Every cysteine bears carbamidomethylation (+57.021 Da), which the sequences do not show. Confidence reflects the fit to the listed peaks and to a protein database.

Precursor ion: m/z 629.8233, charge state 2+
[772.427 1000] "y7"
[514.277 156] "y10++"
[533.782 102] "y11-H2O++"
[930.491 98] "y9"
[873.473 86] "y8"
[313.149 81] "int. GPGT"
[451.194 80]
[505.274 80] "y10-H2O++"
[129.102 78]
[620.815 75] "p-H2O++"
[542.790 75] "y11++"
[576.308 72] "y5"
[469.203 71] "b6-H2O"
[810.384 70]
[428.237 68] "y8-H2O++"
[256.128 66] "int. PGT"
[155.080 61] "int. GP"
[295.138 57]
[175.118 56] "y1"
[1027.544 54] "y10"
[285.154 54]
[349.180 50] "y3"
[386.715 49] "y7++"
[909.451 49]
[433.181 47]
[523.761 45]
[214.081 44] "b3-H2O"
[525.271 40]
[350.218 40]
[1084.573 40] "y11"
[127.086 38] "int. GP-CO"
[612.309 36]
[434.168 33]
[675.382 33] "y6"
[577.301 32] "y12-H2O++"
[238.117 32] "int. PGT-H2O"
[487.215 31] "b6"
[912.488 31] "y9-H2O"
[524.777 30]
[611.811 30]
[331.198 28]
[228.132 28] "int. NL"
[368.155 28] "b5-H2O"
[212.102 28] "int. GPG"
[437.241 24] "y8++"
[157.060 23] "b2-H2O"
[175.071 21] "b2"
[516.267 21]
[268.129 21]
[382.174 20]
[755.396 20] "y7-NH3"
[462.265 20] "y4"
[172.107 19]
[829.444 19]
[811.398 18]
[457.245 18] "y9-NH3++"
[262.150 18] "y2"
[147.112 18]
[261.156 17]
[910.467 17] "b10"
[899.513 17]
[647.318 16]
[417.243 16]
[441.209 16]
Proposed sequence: SSGPGTPVNLSSR (99%)
Mods: none
Elemental formula: C51H87N17O20
Calculated monoisotopic mass: 1257.6313 Da
Error: +0.6 ppm
Share of listed intensity explained: 75%
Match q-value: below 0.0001
From protein: CED-5 (ced-5, G5EEN3)
Location: 1682-1694
Observed mass: 1257.632 Da
Stretches of unproven order: none

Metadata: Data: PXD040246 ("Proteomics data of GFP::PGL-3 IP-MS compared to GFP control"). Source organism: Caenorhabditis elegans. Sample conditions: material: embryos; treatment: heat stress (26 °C); extract: GFP-Trap immunoprecipitation. The digesting enzyme was trypsin. Peptides were fragmented with HCD and the spectra were recorded on Orbitrap Exploris 480.